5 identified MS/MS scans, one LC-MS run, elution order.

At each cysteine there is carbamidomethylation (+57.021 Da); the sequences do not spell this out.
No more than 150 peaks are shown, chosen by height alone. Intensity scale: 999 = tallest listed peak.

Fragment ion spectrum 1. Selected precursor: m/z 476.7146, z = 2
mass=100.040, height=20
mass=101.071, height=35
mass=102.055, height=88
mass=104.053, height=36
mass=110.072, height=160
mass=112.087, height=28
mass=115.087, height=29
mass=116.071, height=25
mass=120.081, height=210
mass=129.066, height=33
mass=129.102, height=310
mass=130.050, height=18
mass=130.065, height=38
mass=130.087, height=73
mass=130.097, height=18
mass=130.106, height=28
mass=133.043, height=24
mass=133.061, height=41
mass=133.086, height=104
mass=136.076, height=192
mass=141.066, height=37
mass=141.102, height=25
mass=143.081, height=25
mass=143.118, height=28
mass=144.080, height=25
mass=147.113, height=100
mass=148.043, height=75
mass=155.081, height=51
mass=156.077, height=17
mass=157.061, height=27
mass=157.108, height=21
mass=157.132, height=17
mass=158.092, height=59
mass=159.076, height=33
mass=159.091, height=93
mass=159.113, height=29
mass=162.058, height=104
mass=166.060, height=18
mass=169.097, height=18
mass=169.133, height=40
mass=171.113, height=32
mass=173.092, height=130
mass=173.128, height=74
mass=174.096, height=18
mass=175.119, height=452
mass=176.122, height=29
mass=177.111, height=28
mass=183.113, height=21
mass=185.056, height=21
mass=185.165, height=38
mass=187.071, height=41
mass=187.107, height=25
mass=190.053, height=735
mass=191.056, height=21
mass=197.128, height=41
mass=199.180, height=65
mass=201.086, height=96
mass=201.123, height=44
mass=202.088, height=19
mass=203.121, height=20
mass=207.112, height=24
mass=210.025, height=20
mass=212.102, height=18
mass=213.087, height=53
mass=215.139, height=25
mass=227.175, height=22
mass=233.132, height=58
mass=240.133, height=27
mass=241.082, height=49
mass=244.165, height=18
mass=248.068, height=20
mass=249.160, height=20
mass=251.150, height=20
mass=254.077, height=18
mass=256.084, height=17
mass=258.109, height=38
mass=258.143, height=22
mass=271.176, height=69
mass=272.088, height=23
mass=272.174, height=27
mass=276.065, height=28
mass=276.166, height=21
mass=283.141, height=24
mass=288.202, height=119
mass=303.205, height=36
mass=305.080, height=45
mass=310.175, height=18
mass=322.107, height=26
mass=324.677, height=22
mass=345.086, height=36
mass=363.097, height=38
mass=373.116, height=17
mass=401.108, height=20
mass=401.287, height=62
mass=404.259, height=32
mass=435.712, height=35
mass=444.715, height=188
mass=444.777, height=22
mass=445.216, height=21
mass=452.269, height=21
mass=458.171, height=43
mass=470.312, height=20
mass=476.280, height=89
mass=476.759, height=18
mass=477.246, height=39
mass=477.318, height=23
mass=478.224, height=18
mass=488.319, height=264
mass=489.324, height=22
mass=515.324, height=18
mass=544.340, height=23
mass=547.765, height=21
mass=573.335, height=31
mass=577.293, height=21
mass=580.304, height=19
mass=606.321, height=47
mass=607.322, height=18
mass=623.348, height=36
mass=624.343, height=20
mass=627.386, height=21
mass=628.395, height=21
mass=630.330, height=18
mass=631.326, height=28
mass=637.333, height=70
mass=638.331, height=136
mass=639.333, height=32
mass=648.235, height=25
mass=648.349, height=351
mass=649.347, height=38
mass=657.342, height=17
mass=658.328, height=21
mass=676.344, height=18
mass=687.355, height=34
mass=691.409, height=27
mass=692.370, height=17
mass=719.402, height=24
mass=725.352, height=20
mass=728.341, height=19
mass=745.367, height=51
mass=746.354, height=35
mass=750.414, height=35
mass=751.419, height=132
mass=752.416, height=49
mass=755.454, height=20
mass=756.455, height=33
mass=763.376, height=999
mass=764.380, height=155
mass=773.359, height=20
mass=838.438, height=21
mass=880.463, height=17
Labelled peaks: y1 175.119, y2 288.202, y3 401.287, y4 488.319, y5 648.349, y5(2+) 324.677, y6 763.376, b1 190.053, b2 305.080, y1-H2O 157.108, y1-NH3 158.092, y2-NH3 271.176, y4-H2O 470.312, y5-NH3 631.326, y6-H2O 745.367, y6-NH3 746.354, b2-CH4SO 241.082, a1 162.058, precursor-CH4SO(2+) 444.715, int. SL-CO 173.128, int. SL-H2O 183.113, int. LL-CO 199.180, int. SL 201.123, int. LL 227.175, int. CS 248.068, int. DC 276.065, int. DCS-H2O 345.086, int. DCS 363.097, imm M 104.053, imm R-NH3 112.087, imm C(cam) 133.043, y1 M+1 176.122, b1 M+1 191.056, precursor-CH4SO(2+) M+1 445.216, y4 M+1 489.324, y5 M+1 649.347, y6 M+1 764.380
Plausible peptides: {"(+42.01)-M(+15.99)DCSLLR": 0.99}
PTMs: acetylation on the N-terminus and oxidation on M1
Monoisotopic mass: 951.4154 Da
Cleavages seen: 6 of 6

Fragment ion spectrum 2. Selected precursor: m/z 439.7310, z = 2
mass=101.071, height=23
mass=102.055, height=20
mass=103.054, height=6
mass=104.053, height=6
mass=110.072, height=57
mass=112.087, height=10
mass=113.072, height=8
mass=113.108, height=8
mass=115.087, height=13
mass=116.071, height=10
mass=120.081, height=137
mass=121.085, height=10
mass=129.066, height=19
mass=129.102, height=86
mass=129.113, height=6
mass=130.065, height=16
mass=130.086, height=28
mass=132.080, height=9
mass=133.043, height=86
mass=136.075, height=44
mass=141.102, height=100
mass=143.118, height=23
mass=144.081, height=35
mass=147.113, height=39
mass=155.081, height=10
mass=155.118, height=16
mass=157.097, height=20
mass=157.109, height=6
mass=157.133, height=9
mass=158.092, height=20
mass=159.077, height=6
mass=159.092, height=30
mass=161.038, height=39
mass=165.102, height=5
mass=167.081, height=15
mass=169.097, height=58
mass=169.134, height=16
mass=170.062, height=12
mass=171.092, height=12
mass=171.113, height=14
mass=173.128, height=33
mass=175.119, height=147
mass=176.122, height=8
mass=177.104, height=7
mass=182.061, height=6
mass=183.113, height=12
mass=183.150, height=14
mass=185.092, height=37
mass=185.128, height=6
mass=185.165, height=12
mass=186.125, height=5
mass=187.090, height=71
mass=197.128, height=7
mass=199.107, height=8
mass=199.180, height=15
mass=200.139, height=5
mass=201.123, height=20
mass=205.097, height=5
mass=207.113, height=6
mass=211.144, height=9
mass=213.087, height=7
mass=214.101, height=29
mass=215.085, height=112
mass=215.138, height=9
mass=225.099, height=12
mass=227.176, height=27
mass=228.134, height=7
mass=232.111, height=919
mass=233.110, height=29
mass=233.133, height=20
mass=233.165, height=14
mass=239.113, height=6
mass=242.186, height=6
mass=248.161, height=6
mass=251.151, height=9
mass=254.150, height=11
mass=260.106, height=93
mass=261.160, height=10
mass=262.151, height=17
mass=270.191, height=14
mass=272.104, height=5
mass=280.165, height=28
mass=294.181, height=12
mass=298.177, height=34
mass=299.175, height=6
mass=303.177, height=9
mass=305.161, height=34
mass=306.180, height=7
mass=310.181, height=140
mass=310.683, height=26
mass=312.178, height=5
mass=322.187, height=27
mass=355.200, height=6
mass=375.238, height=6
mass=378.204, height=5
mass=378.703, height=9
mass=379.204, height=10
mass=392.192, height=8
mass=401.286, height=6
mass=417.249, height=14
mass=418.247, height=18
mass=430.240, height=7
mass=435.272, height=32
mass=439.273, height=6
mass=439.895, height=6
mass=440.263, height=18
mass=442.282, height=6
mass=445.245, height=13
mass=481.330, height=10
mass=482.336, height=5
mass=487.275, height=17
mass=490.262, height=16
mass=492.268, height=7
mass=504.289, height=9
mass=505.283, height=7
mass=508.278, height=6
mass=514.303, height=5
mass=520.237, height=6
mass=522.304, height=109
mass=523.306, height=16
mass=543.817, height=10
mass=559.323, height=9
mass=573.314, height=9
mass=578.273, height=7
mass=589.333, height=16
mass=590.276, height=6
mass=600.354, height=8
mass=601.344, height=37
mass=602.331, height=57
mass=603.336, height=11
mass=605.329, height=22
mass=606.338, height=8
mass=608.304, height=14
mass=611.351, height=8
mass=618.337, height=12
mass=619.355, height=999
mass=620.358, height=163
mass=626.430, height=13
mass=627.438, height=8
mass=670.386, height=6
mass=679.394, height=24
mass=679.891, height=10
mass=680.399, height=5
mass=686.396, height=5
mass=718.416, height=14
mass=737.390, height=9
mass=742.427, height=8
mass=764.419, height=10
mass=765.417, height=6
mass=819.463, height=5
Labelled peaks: y1 175.119, y2 322.187, y3 435.272, y4 522.304, y5 619.355, y5(2+) 310.181, b2 260.106, y1-H2O 157.109, y1-NH3 158.092, y2-NH3 305.161, y3-NH3 418.247, y4-H2O 504.289, y5-H2O 601.344, y5-NH3 602.331, a1 133.043, a2 232.111, int. PS-CO 157.097, int. PS-H2O 167.081, int. VP-CO 169.134, int. SI-CO 173.128, int. SI-H2O 183.113, int. PS 185.092, int. VP 197.128, int. SI 201.123, int. IF-CO 233.165, int. IF 261.160, int. PSI-H2O 280.165, int. PSI 298.177, int. PSIF 445.245, imm R-NH3 112.087, imm F 120.081, imm R 129.113, imm F M+1 121.085, y1 M+1 176.122, y5(2+) M+1 310.683, y4 M+1 523.306, y5-NH3 M+1 603.336, y5 M+1 620.358
Plausible peptides: {"CVPSIFR": 0.99}
PTMs: only the fixed ones
Monoisotopic mass: 877.4480 Da
Cleavages seen: 5 of 6

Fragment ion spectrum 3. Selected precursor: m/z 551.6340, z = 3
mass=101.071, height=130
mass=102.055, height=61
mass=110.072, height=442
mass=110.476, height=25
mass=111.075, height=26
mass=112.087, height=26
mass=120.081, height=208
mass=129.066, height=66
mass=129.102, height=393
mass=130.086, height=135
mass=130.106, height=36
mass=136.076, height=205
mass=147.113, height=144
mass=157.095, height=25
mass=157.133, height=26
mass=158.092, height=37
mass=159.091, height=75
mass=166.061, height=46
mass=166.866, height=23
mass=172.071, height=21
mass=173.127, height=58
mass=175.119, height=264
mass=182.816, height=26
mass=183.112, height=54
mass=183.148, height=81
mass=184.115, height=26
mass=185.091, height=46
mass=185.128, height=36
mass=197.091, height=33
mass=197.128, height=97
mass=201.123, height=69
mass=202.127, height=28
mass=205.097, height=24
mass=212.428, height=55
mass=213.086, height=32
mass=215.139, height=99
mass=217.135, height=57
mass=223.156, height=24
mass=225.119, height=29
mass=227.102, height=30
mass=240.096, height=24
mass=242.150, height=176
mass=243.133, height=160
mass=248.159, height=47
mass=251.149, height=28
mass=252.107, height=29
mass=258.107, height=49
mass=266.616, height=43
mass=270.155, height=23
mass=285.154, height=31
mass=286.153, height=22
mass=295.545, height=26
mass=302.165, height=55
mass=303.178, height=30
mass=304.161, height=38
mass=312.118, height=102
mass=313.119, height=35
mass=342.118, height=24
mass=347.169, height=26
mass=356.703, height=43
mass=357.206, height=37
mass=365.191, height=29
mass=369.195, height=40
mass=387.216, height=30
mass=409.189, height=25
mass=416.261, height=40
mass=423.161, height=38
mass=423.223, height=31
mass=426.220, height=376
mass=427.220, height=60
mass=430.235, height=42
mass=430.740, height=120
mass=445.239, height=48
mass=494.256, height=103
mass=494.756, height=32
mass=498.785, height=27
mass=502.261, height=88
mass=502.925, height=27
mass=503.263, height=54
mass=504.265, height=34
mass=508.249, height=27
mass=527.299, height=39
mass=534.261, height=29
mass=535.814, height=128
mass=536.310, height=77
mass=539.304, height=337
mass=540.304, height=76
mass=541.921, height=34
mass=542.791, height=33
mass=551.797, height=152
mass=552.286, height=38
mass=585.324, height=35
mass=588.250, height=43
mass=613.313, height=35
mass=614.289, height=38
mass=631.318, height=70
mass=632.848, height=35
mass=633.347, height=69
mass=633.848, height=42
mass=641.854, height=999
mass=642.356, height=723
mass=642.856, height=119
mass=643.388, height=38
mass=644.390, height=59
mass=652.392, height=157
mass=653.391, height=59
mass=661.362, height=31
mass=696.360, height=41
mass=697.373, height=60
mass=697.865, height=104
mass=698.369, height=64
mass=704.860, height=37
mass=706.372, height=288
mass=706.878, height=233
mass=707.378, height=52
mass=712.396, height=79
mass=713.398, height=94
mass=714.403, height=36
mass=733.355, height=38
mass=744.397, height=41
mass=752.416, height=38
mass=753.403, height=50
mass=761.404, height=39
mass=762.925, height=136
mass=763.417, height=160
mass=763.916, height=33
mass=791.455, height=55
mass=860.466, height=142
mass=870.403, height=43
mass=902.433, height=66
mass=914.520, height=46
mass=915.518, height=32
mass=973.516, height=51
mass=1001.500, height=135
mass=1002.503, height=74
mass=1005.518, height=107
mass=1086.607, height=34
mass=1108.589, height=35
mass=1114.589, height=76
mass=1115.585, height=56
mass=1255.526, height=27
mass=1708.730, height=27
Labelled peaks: y1 175.119, y3 369.195, y4 426.220, y5 539.304, y5(2+) 270.155, y6 652.392, y8 914.520, y9(2+) 535.814, y11(2+) 641.854, y12(2+) 706.372, b2 129.066, b3 242.150, b8 902.433, b9 1001.500, b10 1114.589, y1-NH3 158.092, y9-NH3(2+) 527.299, y11-H2O(2+) 632.848, y12-H2O(2+) 697.373, y12-NH3(2+) 697.865, a2 101.071, a9 973.516, int. AL-CO 157.133, int. PD-CO 185.091, int. AL 185.128, int. PD 213.086, int. LE-CO 215.139, int. EP 227.102, int. LE 243.133, int. GGH 252.107, int. LGGH 365.191, int. PDRYV 631.318, imm E 102.055, imm H 110.072, imm R-NH3 112.087, imm Y 136.076, imm H M+1 111.075, y4 M+1 427.220, y5 M+1 540.304, y11(2+) M+1 642.356, y11(2+) M+2 642.856, y6 M+1 653.391, y12-NH3(2+) M+1 698.369, y12(2+) M+1 706.878, y12(2+) M+2 707.378, y8 M+1 915.518, b9 M+1 1002.503, b10 M+1 1115.585
Plausible peptides: {"GALEPDRYVILGGHR": 0.99}
PTMs: none
Monoisotopic mass: 1651.8794 Da
Cleavages seen: 11 of 14
Likely interfering peptide: NGIHLYLKPLGPGSGK (3+, m/z 550.98): y1 147.113, b2 172.071, b3 285.154, y5 445.239, y6 502.261, y8 712.396

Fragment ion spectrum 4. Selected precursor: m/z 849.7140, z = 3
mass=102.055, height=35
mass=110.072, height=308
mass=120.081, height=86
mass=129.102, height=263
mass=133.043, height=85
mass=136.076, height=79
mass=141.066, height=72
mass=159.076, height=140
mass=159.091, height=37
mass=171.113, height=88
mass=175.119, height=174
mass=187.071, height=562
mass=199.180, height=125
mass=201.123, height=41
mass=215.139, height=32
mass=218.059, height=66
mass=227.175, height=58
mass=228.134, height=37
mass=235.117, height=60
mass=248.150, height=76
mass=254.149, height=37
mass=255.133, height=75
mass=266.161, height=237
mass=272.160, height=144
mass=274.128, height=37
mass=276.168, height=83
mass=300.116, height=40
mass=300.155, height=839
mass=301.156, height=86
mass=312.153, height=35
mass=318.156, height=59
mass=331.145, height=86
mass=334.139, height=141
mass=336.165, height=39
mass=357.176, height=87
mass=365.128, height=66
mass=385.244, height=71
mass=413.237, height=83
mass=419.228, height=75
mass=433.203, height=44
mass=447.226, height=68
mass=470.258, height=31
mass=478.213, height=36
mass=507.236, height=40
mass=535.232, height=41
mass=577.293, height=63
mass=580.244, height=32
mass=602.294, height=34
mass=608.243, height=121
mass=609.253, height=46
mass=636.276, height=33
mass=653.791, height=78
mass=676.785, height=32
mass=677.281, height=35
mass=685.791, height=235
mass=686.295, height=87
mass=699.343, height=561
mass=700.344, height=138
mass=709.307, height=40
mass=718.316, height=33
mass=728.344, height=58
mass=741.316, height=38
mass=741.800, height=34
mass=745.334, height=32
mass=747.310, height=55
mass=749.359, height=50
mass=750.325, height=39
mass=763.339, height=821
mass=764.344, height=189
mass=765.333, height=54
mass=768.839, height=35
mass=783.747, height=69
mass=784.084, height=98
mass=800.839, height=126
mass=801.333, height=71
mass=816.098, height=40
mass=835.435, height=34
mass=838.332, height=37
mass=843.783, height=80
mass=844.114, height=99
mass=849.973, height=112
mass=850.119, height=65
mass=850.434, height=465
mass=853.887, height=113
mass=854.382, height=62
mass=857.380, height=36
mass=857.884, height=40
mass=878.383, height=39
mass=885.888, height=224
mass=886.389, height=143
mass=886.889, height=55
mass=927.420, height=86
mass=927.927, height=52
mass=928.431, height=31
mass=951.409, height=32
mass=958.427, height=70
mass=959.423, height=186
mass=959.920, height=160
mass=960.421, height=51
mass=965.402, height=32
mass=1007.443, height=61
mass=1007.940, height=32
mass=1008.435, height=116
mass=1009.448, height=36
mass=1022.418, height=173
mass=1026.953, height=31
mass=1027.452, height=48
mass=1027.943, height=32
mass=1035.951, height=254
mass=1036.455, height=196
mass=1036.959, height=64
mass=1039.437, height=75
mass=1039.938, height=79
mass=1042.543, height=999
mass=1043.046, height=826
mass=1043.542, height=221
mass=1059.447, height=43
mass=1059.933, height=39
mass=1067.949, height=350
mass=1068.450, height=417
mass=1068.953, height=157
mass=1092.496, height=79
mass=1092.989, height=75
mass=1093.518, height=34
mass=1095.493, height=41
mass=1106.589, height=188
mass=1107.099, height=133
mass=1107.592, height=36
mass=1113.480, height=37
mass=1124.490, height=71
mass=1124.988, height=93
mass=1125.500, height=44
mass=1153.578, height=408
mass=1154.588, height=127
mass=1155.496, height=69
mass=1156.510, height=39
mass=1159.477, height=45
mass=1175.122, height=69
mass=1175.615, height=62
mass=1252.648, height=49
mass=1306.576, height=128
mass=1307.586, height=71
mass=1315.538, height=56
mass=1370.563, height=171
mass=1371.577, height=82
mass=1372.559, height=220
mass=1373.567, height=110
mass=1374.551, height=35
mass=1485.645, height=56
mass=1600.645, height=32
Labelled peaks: y1 175.119, y2 276.168, y7 763.339, y9 965.402, y10 1022.418, y11 1159.477, y11(2+) 580.244, y13 1370.563, y13(2+) 685.791, y15 1600.645, y15(2+) 800.839, y16(2+) 857.380, y17(2+) 885.888, y18(2+) 959.423, y19(2+) 1039.437, y20(2+) 1067.949, y21(2+) 1124.490, b2 187.071, b3 300.155, b4 413.237, b5 470.258, y7-CH4SO 699.343, y7-H2O 745.334, y10-CH4SO 958.427, y13-CH4SO 1306.576, y13-CH4SO(2+) 653.791, y13-H2O(2+) 676.785, y13-NH3(2+) 677.281, y14-H2O(2+) 741.316, y14-NH3(2+) 741.800, y15-CH4SO(2+) 768.839, y17-CH4SO(2+) 853.887, y18-CH4SO(2+) 927.420, y19-CH4SO(2+) 1007.443, y20-CH4SO(2+) 1035.951, y20-NH3(2+) 1059.447, y21-CH4SO(2+) 1092.496, a2 159.076, a3 272.160, a4 385.244, int. LG 171.113, int. LL-CO 199.180, int. LT 215.139, int. GC 218.059, int. LL 227.175, int. SDP 300.116, int. LGC 331.145, int. GCF 365.128, int. FGLT 419.228, int. LGCF 478.213, int. PNHGSD 608.243, imm E 102.055, imm H 110.072, imm F 120.081, imm C(cam) 133.043, b3 M+1 301.156, y13(2+) M+1 686.295, y7-CH4SO M+1 700.344, y7 M+1 764.344, y17-CH4SO(2+) M+1 854.382, y16(2+) M+1 857.884, y17(2+) M+1 886.389, y17(2+) M+2 886.889, y18-CH4SO(2+) M+1 927.927, y18-CH4SO(2+) M+2 928.431, y18(2+) M+1 959.920, y18(2+) M+2 960.421, y19-CH4SO(2+) M+1 1007.940, y20-CH4SO(2+) M+1 1036.455, y20-CH4SO(2+) M+2 1036.959, y19(2+) M+1 1039.938, y20(2+) M+1 1068.450, y20(2+) M+2 1068.953, y21-CH4SO(2+) M+1 1092.989, y21(2+) M+1 1124.988, y21(2+) M+2 1125.500, y13-CH4SO M+1 1307.586, y13 M+1 1371.577
Plausible peptides: {"GELLGCFGLTEPNHGSDPGGM(+15.99)ETR": 0.99}
PTMs: oxidation on M21
Monoisotopic mass: 2546.1166 Da
Cleavages seen: 15 of 23

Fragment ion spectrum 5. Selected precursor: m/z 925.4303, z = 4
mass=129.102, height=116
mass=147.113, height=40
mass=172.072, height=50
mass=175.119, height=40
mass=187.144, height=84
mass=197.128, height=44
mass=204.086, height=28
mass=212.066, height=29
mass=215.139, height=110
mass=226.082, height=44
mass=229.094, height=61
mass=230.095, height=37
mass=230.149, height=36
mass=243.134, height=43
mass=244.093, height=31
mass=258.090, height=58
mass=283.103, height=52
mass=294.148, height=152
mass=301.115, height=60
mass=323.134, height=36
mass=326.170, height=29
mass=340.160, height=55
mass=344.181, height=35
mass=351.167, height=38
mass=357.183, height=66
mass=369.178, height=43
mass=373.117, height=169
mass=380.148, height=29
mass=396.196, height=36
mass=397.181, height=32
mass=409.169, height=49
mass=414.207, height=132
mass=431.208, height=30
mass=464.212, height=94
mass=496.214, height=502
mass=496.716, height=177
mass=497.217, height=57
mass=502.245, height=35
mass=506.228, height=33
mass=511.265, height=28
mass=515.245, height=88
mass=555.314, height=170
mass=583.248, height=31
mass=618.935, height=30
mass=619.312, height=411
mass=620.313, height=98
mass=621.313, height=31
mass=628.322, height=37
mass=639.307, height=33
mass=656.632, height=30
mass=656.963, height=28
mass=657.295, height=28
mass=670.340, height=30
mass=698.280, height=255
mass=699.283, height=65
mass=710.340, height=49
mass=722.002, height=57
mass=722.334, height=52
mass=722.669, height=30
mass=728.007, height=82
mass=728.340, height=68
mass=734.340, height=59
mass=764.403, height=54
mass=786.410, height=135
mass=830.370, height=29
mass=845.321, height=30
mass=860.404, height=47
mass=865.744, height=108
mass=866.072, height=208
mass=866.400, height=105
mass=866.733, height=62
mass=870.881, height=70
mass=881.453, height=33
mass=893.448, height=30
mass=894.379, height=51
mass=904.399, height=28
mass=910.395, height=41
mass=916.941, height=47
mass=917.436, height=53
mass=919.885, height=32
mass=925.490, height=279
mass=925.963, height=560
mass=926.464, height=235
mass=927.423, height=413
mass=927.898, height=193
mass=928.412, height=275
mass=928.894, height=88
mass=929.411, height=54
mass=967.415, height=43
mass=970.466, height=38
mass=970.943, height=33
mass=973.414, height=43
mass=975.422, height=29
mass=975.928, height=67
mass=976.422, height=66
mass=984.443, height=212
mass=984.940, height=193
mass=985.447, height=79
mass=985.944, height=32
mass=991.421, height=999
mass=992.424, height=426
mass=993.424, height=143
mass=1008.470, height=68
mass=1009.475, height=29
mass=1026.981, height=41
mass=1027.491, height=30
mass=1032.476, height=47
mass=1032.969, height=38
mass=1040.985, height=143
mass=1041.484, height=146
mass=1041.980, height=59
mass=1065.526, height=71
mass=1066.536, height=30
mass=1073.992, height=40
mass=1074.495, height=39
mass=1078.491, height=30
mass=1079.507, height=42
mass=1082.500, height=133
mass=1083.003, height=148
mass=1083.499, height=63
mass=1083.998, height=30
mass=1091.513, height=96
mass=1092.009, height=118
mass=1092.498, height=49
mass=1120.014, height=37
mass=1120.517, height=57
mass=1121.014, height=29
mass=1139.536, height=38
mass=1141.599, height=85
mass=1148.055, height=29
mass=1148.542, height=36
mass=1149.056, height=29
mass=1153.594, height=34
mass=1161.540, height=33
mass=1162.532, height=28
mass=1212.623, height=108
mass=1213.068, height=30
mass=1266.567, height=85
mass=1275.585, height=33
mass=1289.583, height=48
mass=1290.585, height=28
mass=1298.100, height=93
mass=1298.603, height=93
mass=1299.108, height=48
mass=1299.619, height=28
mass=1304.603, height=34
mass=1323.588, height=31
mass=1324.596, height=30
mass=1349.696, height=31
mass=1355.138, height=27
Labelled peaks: y1 147.113, y2 294.148, y3 409.169, y5 619.312, y6 734.340, y7 894.379, y8 991.421, y8(2+) 496.214, y10 1161.540, y11 1275.585, b2 229.094, b3 357.183, b4 414.207, b5 511.265, b8 764.403, b9 893.448, b10 1008.470, b11 1079.507, b13 1323.588, b16(2+) 870.881, b17(2+) 927.898, b17(3+) 618.935, b18(2+) 984.443, b18(3+) 656.632, b19(2+) 1040.985, b20(2+) 1091.513, b20(3+) 728.007, b21(2+) 1148.055, b24(2+) 1298.100, b24(3+) 865.744, y1-H2O 129.102, y2-CH4SO 230.149, y5-CH4SO 555.314, y6-CH4SO 670.340, y7-CH4SO 830.370, y8-CH4SO 927.423, y8-H2O 973.414, y8-CH4SO(2+) 464.212, b2-NH3 212.066, b3-NH3 340.160, b4-H2O 396.196, b4-NH3 397.181, b18-NH3(2+) 975.928, b19-NH3(2+) 1032.476, b20-H2O(2+) 1082.500, b21-NH3(2+) 1139.536, b24-NH3(2+) 1289.583, int. NG 172.072, int. IT-CO 187.144, int. IT-H2O 197.128, int. IT 215.139, int. EN-H2O 226.082, int. PC-CO 230.095, int. IE 243.134, int. EN 244.093, int. PC 258.090, int. ENG-H2O 283.103, int. ENG 301.115, int. DPL 326.170, int. TIE 344.181, int. PCD 373.117, int. PCDPLD 698.280, y8(2+) M+1 496.716, y8(2+) M+2 497.217, y5 M+1 620.313, y5 M+2 621.313, b18(3+) M+1 656.963, b18(3+) M+2 657.295, int. PCDPLD M+1 699.283, b20(3+) M+1 728.340, b24(3+) M+1 866.072, b24(3+) M+2 866.400, b24(3+) M+3 866.733, b18-NH3(2+) M+1 976.422, b18(2+) M+1 984.940, b18(2+) M+2 985.447, b18(2+) M+3 985.944, y8 M+1 992.424, y8 M+2 993.424, b10 M+1 1009.475, b19-NH3(2+) M+1 1032.969, b19(2+) M+1 1041.484, b19(2+) M+2 1041.980, b20-H2O(2+) M+1 1083.003, b20-H2O(2+) M+2 1083.499, b20-H2O(2+) M+3 1083.998, b20(2+) M+1 1092.009, b24(2+) M+1 1298.603, b24(2+) M+2 1299.108, b24(2+) M+3 1299.619, b13 M+1 1324.596
Plausible peptides: {"NNKGPPGVEDAEDKCENIITIENGIPCDPLDM(+15.99)K": 0.99}
PTMs: oxidation on M32
Monoisotopic mass: 3697.6910 Da
Cleavages seen: 25 of 32

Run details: Species: Mus musculus. Sample details: genotype: wild type; material: kidney; extract: integral membrane fraction (carbonate-extracted); time: adult. The proteins underwent trypsin digestion.